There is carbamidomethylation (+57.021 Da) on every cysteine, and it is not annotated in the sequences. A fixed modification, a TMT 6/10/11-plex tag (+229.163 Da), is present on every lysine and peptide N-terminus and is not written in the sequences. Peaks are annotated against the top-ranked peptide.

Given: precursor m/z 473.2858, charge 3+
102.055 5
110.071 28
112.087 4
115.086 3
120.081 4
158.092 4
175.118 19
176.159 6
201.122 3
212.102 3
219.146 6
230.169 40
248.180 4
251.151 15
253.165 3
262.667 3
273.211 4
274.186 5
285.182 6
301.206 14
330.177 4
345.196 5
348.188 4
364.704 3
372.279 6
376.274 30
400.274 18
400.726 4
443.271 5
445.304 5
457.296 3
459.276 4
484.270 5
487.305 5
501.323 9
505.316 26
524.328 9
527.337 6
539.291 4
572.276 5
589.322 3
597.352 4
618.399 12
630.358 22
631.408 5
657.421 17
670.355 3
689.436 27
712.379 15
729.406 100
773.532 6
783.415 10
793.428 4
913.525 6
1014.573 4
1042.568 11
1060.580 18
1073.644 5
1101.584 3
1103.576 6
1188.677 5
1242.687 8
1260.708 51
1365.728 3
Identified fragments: y1 +K (376.274) | y2 +E (505.316) | y3 +L (618.399) | y6^2 +LAD (459.276) | y7 +R (1073.644) | b1 +D (345.196) | b2^2 +R (251.151) | b5^2 +LAD (400.726) | b6 +L (913.525) | b7 +E (1042.568) | y2-H2O (487.305) | b2-NH3 (484.270) | b3-NH3 (597.352) | b5-NH3 (783.415) | a7 (1014.573) | Imm-E (102.055) | Imm-R-NH3 (112.087) | whole tag (230.169)
Assignment: DRLADLEK (50%); else DRLDALEK (50%)
The peaks leave doubt about the order of one residue pair.

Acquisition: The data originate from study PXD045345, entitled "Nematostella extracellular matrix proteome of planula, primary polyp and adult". Sampled organism(s): Nematostella vectensis. Experimental condition: material: decellularized mesoglea (extracellular matrix). Digestion of the proteins employed trypsin. Tandem mass spectra were obtained on Q Exactive.